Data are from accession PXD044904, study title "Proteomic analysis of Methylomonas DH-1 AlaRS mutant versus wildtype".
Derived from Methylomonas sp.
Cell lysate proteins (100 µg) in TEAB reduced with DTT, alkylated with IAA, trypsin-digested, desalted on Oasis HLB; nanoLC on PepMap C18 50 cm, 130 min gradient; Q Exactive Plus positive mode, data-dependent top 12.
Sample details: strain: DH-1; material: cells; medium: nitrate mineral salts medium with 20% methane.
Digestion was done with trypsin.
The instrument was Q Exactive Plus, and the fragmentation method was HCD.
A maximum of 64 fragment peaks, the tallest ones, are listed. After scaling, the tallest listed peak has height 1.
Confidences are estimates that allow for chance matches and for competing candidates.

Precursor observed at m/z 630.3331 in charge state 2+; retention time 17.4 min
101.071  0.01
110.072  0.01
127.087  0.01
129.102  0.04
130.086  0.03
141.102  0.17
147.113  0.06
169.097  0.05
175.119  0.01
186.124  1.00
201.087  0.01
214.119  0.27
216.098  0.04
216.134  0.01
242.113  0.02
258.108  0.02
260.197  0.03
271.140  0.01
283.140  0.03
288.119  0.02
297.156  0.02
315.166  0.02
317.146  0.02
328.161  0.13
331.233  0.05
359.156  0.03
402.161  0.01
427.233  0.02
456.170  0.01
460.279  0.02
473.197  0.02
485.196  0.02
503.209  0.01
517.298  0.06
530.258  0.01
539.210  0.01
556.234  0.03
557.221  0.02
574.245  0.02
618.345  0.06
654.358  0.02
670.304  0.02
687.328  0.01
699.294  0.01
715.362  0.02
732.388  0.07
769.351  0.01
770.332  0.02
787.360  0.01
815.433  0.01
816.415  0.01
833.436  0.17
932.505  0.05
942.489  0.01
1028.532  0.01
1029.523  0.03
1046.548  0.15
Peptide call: [Carbamidomethyl]-GVNVTNTGEAIK
How sure: 0.65
Competing matches: none of these, probability 0.35
Measured neutral mass: 1258.652 Da
What each peak is: 129.102 y1-H2O+, 130.086 y1-NH3+, 147.113 y1+, 186.124 a2+, 201.087 int. EA, 214.119 b2+, 216.098 int. TN, 258.108 int. GEA, 260.197 y2+, 288.119 int. TGE, 297.156 int. NVT-H2O, 315.166 int. NVT, 317.146 int. TNT, 328.161 b3+, 331.233 y3+, 359.156 int. TGEA, 402.161 int. NTGE, 427.233 b4+, 460.279 y4+, 517.298 y5+, 618.345 y6+, 715.362 y7-NH3+, 732.388 y7+, 815.433 y8-H2O+, 816.415 y8-NH3+, 833.436 y8+, 932.505 y9+, 1028.532 y10-H2O+, 1029.523 y10-NH3+, 1046.548 y10+